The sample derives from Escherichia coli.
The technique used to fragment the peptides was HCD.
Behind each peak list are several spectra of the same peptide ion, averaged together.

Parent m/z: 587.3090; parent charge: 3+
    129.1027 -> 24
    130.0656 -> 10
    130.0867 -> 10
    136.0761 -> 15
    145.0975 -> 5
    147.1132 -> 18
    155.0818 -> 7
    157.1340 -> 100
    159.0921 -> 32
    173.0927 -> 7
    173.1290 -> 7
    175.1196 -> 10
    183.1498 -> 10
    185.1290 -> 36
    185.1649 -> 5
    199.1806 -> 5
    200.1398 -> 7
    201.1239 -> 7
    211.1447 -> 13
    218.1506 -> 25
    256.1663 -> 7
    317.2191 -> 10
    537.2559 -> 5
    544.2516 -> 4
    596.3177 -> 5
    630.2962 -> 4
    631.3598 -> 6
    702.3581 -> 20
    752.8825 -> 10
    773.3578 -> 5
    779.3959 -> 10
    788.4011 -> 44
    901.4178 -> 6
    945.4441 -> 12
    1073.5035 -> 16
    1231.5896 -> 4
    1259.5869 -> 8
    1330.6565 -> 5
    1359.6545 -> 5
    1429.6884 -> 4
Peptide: AIATPDRAAFDQWVAK, near certain
Modifications: none
Monoisotopic mass: 1758.9053 Da
Matched intensity: 70%
Cleavages seen: 8 of 15
Protein match: Cytochrome bo(3) ubiquinol oxidase subunit 2 (cyoA, P0ABJ1)
Residues: 222-237
Protein's organism: Escherichia coli
Stretches of unproven order: A1-I2, P5-D6, R7-D11, Q12-W13
Fragment matches: [(147.1132, "y1"), (218.1506, "y2"), (317.2191, "y3"), (631.3598, "y5"), (596.3177, "y10++"), (702.3581, "y12++"), (752.8825, "y13++"), (788.4011, "y14++"), (185.1290, "b2"), (256.1663, "b3"), (129.1027, "y1-H2O"), (130.0867, "y1-NH3"), (200.1398, "y2-H2O"), (201.1239, "y2-NH3"), (157.1340, "a2"), (145.0975, "internal AT-CO"), (155.0818, "internal AT-H2O"), (173.0927, "internal AT"), (159.0921, "immonium W")]